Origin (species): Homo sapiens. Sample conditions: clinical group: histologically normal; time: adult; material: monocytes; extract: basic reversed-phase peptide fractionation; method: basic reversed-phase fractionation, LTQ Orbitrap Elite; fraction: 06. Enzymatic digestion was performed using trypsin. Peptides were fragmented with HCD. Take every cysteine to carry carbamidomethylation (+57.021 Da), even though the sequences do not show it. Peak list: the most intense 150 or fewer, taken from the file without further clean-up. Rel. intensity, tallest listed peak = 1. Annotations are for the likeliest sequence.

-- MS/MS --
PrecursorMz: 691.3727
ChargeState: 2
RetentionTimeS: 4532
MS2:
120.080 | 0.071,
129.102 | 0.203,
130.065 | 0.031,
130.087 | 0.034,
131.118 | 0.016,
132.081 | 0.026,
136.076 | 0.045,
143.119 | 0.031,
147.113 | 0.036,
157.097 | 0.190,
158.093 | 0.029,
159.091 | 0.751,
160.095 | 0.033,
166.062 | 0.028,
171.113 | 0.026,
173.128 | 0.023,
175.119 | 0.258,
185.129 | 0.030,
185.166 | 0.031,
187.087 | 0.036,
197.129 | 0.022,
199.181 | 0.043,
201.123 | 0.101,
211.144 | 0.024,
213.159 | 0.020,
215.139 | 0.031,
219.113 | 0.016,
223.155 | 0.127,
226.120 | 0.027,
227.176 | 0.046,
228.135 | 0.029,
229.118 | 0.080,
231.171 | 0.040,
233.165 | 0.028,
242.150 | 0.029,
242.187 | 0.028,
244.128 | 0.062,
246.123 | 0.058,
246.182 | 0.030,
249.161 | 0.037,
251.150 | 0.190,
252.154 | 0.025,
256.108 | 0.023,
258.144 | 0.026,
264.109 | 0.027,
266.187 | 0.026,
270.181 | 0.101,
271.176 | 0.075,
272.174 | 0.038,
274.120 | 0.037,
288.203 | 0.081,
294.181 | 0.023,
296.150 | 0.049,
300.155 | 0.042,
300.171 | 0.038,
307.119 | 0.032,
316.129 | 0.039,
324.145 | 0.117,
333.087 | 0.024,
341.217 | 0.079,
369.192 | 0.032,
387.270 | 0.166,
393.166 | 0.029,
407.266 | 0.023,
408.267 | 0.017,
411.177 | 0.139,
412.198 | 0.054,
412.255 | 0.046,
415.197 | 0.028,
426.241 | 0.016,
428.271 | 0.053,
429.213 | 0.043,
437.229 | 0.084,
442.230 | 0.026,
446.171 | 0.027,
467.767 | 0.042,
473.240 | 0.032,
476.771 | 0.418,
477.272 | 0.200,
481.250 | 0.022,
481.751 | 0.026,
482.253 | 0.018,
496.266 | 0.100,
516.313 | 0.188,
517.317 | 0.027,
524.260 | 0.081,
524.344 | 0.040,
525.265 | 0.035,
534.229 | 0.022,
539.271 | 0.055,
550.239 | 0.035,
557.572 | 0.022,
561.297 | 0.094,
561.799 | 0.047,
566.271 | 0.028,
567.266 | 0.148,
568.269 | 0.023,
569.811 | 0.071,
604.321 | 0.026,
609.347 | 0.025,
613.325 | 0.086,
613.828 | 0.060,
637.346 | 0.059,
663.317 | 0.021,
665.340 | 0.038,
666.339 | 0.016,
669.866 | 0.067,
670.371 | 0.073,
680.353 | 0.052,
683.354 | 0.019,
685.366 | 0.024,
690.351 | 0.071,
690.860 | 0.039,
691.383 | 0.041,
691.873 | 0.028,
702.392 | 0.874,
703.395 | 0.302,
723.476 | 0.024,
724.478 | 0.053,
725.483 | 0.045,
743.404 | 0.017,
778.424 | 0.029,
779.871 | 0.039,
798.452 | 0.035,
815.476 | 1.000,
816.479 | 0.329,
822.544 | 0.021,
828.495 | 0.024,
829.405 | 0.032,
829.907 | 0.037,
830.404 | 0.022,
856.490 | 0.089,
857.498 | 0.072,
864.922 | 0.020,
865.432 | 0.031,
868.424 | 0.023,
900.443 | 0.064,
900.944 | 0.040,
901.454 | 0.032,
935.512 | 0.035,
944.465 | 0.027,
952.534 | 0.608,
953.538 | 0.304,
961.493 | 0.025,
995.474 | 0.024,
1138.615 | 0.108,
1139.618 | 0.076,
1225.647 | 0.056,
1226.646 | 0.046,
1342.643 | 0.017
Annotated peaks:
175.12: y1
288.20: y2
387.27: y3
516.31: y4
702.39: y5
815.48: y6
952.53: y7
476.77: y7^2
1138.62: y8
569.81: y8^2
1225.65: y9
613.33: y9^2
157.10: b1
244.13: b2
567.27: b4
680.35: b5
995.47: b7
604.32: b9^2
158.09: y1-NH3
271.18: y2-NH3
685.37: y5-NH3
798.45: y6-NH3
935.51: y7-NH3
467.77: y7-H2O^2
561.30: y8-NH3^2
226.12: b2-H2O
412.20: b3-H2O
129.10: a1
539.27: a4
185.17: int VL-CO
201.12: int EV-CO
213.16: int VL
223.16: int HL-CO
229.12: int EV
246.12: int SW-CO
251.15: int HL
256.11: int SW-H2O
272.17: int LW-CO
274.12: int SW
296.15: int WH-CO
300.17: int LW
316.13: int WE
324.15: int WH
393.17: int SWH-H2O
411.18: int SWH
415.20: int WEV
429.21: int LWE
437.23: int WHL
524.26: int SWHL
566.27: int HLWE
159.09: Imm-W
160.10: Imm-W isotope
252.15: int HL isotope
477.27: y7^2 isotope
517.32: y4 isotope
525.27: int SWHL isotope
561.80: y8-NH3^2 isotope
568.27: b4 isotope
613.83: y9^2 isotope
703.40: y5 isotope
816.48: y6 isotope
953.54: y7 isotope
1139.62: y8 isotope
1226.65: y9 isotope
Top candidate: [Carbamyl]-LSWHLWEVLR (99%)
Elemental formula: C66H96N18O15
Monoisotopic mass: 1380.7303 Da
Precursor error: +0.4 ppm
Share of listed intensity explained: 74%
From protein: Nuclear pore complex protein Nup98-Nup96 (NUP98, P52948)
Protein positions: 1524-1533
Organism: Homo sapiens
Residues whose order the peaks leave open: none